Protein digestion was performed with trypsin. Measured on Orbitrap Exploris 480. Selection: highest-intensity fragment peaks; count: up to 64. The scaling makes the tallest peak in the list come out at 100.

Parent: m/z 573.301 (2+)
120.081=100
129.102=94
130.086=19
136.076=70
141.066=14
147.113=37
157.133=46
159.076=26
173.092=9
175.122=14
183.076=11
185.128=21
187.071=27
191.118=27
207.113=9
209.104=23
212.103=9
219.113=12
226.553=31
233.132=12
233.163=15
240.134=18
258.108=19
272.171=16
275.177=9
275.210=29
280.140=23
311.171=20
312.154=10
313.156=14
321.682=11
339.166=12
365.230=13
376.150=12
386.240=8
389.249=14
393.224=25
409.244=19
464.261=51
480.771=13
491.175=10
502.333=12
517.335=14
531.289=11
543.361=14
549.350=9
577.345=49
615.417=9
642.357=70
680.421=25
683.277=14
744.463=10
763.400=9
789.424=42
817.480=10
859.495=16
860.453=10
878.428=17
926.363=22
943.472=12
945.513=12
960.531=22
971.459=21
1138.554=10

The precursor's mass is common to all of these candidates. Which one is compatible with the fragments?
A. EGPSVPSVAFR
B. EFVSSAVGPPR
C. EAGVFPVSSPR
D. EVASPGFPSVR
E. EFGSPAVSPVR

Best fit: C
Number of matched b and y ions: 3 for A, 2 for B, 7 for C, 1 for D and 1 for E.

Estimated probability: 0.99
Annotated peaks: immonium F (120.081), a2 (173.092), y1 (175.122), b2-H2O (183.076), b3 (258.108), y2 (272.171), y6++ (321.682), b4-H2O (339.166), y6 (642.357), y7 (789.424), y9 (945.513)